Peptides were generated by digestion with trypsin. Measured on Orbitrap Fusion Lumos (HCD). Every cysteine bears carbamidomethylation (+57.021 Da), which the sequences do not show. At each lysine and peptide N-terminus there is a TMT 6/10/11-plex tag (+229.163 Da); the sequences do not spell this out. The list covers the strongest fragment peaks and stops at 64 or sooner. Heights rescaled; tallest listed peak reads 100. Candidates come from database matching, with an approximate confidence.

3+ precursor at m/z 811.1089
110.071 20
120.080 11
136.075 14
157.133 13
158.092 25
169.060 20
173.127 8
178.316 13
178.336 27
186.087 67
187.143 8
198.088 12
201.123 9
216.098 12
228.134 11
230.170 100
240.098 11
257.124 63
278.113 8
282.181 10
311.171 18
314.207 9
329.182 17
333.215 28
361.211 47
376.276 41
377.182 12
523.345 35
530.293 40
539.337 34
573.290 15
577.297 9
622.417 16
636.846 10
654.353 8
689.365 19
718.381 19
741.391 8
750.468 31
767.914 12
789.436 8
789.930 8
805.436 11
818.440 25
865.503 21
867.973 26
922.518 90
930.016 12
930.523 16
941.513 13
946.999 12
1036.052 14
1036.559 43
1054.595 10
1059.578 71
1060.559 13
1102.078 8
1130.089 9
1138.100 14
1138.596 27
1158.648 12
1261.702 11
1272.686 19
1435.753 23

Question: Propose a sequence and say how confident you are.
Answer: MPDGQFKDISLSDYK
Est. probability: 99%
Alternative assignments: none close

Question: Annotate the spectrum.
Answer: 376.276 y1 +K, 539.337 y2 +Y, 741.391 y4 +SD, 941.513 y6 +SL, 1054.595 y7 +I, 930.016 y12^2, 1036.052 y14^2 +PD, 361.211 b1 +M, 573.290 b3 +PD, 689.365 b8^2, 946.999 b13^2, 333.215 a1, 805.436 precursor-NH3^3, 314.207 int. ISL, 120.080 imm F, 136.075 imm Y, 230.170 whole tag, 930.523 y12^2 13C

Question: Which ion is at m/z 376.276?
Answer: That's y1 at m/z 376.276, in other words the last residue (K), charge 1+.

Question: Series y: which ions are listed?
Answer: y1, y2, y4, y6, y7, y12 and y14.

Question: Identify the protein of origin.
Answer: Peroxiredoxin-1 (PRDX1, Q06830), residues 21 to 35.